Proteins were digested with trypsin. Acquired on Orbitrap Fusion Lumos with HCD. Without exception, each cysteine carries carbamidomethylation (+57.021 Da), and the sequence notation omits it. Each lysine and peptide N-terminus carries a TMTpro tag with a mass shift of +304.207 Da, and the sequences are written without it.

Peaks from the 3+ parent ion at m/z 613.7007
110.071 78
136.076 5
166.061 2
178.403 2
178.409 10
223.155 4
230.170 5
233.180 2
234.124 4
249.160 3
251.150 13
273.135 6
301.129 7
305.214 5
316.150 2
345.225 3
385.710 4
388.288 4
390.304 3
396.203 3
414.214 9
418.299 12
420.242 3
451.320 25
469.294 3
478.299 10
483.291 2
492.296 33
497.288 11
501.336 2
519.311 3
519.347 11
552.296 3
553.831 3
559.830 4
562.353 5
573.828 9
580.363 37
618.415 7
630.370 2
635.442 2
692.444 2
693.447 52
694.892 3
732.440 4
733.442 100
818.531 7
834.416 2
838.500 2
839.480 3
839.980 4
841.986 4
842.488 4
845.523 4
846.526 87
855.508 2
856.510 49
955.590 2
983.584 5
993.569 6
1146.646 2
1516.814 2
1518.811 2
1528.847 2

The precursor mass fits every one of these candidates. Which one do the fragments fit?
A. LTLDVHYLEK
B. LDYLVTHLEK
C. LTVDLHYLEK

LTVDLHYLEK, option C.

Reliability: 99%
Peak annotations: imm H at 110.07; imm Y at 136.08; int LH-28 at 223.16; int LH at 251.15; int HY-28 at 273.14; int HY at 301.13; intact tag at 305.21; int TVD at 316.15; a1 at 390.30; int LHY at 414.21; b1 at 418.30; y4-17^2+ at 420.24; y1 at 451.32; b6-18^2+ at 483.29; b6^2+ at 492.30; y5^2+ at 497.29; b2-18 at 501.34; b2 at 519.35; y6^2+ at 553.83; y2-18 at 562.35; b7^2+ at 573.83; y2 at 580.36; b3 at 618.42; b8^2+ at 630.37; y3 at 693.45; b9^2+ at 694.89; b4 at 733.44; a5 at 818.53; y4-18 at 838.50; y4-17 at 839.48; b5 at 846.53; y4 at 856.51; a6 at 955.59; b6 at 983.58; y5 at 993.57; b7 at 1146.65